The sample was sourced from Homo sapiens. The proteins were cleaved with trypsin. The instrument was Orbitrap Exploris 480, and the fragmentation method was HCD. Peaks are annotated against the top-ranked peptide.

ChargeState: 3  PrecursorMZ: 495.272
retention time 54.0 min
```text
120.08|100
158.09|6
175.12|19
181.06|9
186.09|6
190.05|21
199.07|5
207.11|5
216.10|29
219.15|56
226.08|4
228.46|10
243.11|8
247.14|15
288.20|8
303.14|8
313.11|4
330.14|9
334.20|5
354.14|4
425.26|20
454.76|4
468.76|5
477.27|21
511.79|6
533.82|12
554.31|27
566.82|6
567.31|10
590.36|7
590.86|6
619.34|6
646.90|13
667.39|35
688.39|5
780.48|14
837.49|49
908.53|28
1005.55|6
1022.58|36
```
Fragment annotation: Imm-F = 120.08 | y1-NH3+ = 158.09 | y1+ = 175.12 | internal NA = 186.09 | internal SQ = 216.10 | a2+ = 219.15 | internal QN = 243.11 | b2+ = 247.14 | y2+ = 288.20 | internal SQN = 330.14 | y5++ = 334.20 | y3+ = 425.26 | y8++ = 454.76 | y9++ = 511.79 | y4+ = 554.31 | y10-H2O++ = 566.82 | y10-NH3++ = 567.31 | y11++ = 619.34 | y5+ = 667.39 | y6+ = 780.48 | y7+ = 837.49 | y8+ = 908.53 | y9-NH3+ = 1005.55 | y9+ = 1022.58
Ranking: {"VFSQNAGLLEHLR": 0.99}
Mods: none; Molecular formula: C66H106N20O19; Theoretical neutral mass: 1482.7943 Da; Share of listed intensity explained: 79%; Protein: Zinc finger and SCAN domain-containing protein 26 (ZSCAN26, Q16670); Location: 318-330; Precursor neutral mass: 1482.794 Da